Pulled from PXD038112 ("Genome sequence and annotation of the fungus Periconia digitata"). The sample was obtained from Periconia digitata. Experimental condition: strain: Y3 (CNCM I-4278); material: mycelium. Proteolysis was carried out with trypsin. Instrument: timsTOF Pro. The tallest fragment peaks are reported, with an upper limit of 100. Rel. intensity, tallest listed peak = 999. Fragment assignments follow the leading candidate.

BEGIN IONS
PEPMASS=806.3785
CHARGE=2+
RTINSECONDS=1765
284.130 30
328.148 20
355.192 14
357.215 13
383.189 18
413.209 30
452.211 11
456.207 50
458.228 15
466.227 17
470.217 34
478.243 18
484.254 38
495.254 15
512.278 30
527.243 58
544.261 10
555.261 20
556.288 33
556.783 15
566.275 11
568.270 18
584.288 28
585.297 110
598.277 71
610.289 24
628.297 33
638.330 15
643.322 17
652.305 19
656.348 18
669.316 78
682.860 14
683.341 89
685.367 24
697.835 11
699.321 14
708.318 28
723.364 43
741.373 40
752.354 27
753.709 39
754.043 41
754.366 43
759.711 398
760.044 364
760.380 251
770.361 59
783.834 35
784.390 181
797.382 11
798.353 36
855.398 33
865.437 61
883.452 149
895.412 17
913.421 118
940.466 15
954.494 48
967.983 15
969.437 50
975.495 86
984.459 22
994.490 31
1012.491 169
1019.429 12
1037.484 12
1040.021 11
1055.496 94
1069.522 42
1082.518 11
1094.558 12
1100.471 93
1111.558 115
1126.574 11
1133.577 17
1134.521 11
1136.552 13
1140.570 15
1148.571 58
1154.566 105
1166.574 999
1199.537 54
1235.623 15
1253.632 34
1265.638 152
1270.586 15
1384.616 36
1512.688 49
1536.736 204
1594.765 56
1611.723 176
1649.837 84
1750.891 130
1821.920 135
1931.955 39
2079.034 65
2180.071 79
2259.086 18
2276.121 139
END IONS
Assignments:
- 708.318: y6
- 855.398: y7
- 969.437: y8
- 1100.471: y9
- 1199.537: y10
- 1270.586: y11
- 1384.616: y12
- 1512.688: y13
- 413.209: b4
- 512.278: b5
- 643.322: b6
- 1134.521: b10
- 495.254: b5-17
- 797.382: parent-18(2+)
Best hit: VQNAVMNFTEMEAK
Confidence: 0.90
Close rivals: -
Molecular formula: C68H110N18O23S2
Calculated monoisotopic mass: 1610.7433 Da
Precursor error: -0.5 ppm
Share of listed intensity explained: 7%
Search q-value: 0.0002
Protein match: ENTH domain-containing protein (PDIGIT_LOCUS7865, A0A9W4UGW8)
Location: 25-38
Protein's organism: Periconia digitata
Measured neutral mass: 1610.742 Da
Stretches of unproven order: T9-E10, M11-K14